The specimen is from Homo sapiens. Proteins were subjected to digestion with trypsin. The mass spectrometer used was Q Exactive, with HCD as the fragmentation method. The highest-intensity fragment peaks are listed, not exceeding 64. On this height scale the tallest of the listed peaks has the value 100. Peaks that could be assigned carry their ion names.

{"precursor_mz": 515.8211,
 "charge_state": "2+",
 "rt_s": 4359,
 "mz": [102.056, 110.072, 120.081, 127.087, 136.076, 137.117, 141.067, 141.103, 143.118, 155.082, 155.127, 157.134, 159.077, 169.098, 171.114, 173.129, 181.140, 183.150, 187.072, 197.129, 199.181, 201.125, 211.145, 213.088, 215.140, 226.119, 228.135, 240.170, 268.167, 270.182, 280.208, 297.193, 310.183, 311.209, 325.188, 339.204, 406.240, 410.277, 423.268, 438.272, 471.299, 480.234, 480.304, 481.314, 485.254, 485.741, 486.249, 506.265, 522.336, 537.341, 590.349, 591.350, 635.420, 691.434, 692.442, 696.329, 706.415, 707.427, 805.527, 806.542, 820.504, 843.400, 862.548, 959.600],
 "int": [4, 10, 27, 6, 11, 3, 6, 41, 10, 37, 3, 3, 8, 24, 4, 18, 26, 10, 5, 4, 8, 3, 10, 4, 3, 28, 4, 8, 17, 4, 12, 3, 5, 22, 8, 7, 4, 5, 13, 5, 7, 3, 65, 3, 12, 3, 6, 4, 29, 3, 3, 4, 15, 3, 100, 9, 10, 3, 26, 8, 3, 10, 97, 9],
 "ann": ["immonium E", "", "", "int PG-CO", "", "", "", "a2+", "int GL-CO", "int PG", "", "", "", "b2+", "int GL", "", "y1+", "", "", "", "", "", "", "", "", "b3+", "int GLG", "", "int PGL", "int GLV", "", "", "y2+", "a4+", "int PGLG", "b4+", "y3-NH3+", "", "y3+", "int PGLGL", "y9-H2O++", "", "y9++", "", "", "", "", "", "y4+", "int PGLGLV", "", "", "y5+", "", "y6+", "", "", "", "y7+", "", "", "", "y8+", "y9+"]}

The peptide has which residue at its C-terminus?
R = arginine.

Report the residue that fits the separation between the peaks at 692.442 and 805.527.
Gap 113.085: leucine or isoleucine (L/I), residue mass 113.084.

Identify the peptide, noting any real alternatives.
APGLGLVLER[Label:13C(6)] (confidence 99%)

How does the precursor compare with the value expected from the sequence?
The error is -0.2 ppm, given a calculated m/z of 515.8212.

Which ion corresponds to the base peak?
m/z 692.442 is assigned as y6+, that is, the last 6 residues (GLVLER), charge 1+.

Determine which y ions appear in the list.
y1, y2, y3, y4, y5, y6, y7, y8 and y9.

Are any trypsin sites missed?
Zero.